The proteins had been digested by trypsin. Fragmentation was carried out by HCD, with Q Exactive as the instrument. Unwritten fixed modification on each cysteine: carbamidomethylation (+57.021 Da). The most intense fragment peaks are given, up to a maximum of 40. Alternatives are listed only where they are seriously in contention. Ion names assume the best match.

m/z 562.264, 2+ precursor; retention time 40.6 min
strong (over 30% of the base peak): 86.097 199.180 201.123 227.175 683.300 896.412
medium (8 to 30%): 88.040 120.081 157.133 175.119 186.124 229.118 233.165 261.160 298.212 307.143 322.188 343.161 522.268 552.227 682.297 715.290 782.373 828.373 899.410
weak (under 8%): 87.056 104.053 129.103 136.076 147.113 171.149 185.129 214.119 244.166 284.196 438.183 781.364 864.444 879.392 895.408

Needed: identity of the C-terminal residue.
The residue is arginine (R).

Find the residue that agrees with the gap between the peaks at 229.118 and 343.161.
The separation is 114.043, consistent with asparagine (N) at residue mass 114.043.

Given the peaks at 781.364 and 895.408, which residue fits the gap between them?
The spacing comes out at 114.044. That corresponds to asparagine (N), residue mass 114.043.

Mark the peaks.
86.097 immonium L/I
87.056 immonium N
88.040 a1
120.081 immonium F
175.119 y1
186.124 internal NV-CO
201.123 a2
214.119 internal NV
229.118 b2
322.188 y2
343.161 b3
522.268 y4
682.297 y5
781.364 y6
895.408 y7

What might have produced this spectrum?
DINVCAEFR, probability 0.99